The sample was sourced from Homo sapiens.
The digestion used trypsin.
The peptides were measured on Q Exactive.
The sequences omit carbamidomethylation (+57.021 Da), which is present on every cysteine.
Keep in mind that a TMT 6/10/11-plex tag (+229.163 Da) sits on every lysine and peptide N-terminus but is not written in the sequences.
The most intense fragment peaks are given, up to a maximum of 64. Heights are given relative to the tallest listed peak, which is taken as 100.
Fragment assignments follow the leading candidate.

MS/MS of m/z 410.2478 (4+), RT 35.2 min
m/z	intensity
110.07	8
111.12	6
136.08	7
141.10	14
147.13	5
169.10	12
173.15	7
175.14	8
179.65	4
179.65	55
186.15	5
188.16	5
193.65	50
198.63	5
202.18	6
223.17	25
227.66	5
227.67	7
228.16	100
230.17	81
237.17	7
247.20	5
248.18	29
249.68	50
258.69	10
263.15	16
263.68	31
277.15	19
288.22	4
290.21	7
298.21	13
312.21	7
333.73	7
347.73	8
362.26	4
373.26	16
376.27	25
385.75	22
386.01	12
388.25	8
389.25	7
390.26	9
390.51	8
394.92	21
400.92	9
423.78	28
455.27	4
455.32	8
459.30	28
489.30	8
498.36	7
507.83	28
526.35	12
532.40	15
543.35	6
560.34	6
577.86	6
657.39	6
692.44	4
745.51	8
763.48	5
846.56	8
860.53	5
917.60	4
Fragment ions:
mz,ion
376.27,y1
745.51,b3
373.26,b3^2
846.56,b4
423.78,b4^2
489.30,b5^2
Proposed sequence: GKTTMPGMK (probable, 90%)
Mods: only the fixed ones | Molecular formula: C63[13C]12H131N14[15N]3O18S2 | Error: +0.5 ppm | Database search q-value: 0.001 | Protein: Probable aminopeptidase NPEPL1 (NPEPL1, Q8NDH3) | Protein's organism: Homo sapiens | Residues whose order the peaks leave open: G1-T3, P6-M8